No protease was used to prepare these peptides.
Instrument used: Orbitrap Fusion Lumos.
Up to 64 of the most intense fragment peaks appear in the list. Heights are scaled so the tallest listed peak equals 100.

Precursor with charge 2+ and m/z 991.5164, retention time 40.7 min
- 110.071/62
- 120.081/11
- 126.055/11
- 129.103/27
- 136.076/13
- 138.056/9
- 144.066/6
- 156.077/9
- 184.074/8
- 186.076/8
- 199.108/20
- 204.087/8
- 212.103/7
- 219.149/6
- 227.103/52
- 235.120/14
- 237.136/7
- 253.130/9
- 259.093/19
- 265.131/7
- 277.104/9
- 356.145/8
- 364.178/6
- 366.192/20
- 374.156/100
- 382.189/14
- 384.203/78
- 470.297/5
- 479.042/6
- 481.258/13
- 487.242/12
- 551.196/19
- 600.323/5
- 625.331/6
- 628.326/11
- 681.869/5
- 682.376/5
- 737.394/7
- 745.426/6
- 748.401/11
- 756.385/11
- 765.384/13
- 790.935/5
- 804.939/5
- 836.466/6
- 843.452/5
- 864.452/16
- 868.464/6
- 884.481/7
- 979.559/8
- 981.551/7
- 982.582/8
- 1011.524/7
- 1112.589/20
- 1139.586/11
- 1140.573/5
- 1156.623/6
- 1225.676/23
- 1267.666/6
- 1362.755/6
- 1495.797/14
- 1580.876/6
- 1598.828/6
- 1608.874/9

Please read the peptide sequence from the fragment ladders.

Since the precursor at m/z 991.5164 has charge 2+, its neutral mass is 1981.018 Da.

The y-ion series, read from the C-terminus, with a start of 19.018 (water plus a proton):
y2 277.104: +258.086 = maybe E + E
y3 374.156: +97.052 = P
y4 487.242: +113.086 = L/I
y(n) 843.452: +356.210 = residues not identified by this step
y(n) 1598.828: +755.376 = residues not identified by this step
Gap from the last y ion to MH+: 383.20 = residues not identified by this step

Reading the b ions from the N-terminus, with a proton (1.007) as the start:
b(n) 384.203: +383.196 = residues not identified by this step
b(n) 481.258: +97.055 = P
b(n) 628.326: +147.068 = F
b(n) 765.384: +137.058 = H
b(n) 864.452: +99.068 = V
b(n) 1011.524: +147.072 = F
b(n) 1139.586: +128.062 = Q
b(n) 1267.666: +128.080 = K
b(n) 1495.797: +228.131 = possibly D + L/I, or E + V
b(n) 1608.874: +113.077 = L/I
From the end of the b ladder to the whole peptide (MH+, less water): 355.14 = residues not identified by this step

So far the sequence reads <383.196>PFHVFQK<228.131>LP<258.086>, with masses in place of the unread parts. I and L are not distinguished.

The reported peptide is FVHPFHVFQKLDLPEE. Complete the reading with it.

The gap of 383.196 is FVH, calculated 383.196.
The gap of 228.131 is LD, calculated 228.111.
The gap of 258.086 is EE, calculated 258.085.
Peptide mass: 1981.010 Da (calculated).

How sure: 99%
Peak annotations: 110.071: immonium H, 120.081: immonium F, 199.108: int PE-CO, 219.149: a2, 227.103: int PE, 235.120: int HP, 237.136: int VH, 259.093: y2-H2O, 277.104: y2, 356.145: y3-H2O, 366.192: b3-H2O, 374.156: y3, 382.189: int HPF, 384.203: b3, 470.297: int KLDL, 481.258: b4, 487.242: y4, 600.323: y10-H2O^2+, 625.331: b10-H2O^2+, 628.326: b5, 681.869: b11-H2O^2+, 682.376: b11-NH3^2+, 737.394: a6, 748.401: b12^2+, 756.385: int PFHVFQ, 765.384: b6, 804.939: b13^2+, 843.452: y7, 864.452: b7, 1011.524: b8, 1139.586: b9, 1267.666: b10, 1362.755: b11-H2O, 1495.797: b12, 1580.876: a13, 1598.828: y13, 1608.874: b13